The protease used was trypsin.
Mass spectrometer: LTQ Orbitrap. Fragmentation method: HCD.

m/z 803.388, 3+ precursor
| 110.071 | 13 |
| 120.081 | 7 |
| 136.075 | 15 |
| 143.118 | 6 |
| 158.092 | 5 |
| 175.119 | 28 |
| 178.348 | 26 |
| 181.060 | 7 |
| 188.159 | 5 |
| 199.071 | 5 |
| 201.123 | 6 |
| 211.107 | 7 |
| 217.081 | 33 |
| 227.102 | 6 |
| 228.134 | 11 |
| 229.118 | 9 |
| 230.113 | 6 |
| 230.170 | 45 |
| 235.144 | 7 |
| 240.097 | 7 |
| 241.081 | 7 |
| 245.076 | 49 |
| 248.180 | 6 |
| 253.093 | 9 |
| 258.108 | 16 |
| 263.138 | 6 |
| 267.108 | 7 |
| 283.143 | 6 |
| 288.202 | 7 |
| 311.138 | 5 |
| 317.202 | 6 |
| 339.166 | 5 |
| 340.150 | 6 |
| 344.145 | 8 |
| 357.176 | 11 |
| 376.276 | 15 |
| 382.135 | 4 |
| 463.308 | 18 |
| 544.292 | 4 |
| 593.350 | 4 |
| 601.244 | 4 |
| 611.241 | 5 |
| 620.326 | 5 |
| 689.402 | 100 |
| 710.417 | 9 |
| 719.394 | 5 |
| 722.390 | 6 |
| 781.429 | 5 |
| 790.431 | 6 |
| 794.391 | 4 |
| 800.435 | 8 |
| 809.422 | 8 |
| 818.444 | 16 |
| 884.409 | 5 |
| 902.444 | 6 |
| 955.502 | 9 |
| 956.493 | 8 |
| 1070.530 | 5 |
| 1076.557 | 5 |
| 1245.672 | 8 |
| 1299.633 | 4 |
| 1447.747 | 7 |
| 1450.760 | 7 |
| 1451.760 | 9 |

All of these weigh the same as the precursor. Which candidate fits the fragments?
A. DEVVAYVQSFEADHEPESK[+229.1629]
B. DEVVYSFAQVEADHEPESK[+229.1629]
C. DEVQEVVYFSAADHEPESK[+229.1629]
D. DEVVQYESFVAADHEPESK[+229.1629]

DEVQEVVYFSAADHEPESK[+229.1629], candidate C. Counting the matched b and y ions gives 8 for A, 8 for B, 10 for C and 8 for D.

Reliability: almost certain
Peaks accounted for: 689.402 = y4, 245.076 = b2, 230.170 = cleaved tag, 217.081 = a2, 463.308 = y2, 818.444 = y5, 258.108 = QE internal, 376.276 = y1, 136.075 = imm Y, 110.071 = imm H, 357.176 = EVQ internal, 228.134 = VQ internal, 229.118 = EV internal, 253.093 = DH internal, 955.502 = y6, 344.145 = b3, 800.435 = y5-18, 211.107 = EV-18 internal, 267.108 = HE internal, 240.097 = QE-18 internal, 120.081 = imm F, 235.144 = VY-28 internal, 283.143 = YF-28 internal, 263.138 = VY internal, 230.113 = SAA internal, 201.123 = EV-28 internal, 227.102 = EP internal, 339.166 = EVQ-18 internal, 1070.530 = y7, 311.138 = YF internal, 601.244 = b5, 1299.633 = y10, 382.135 = DHE internal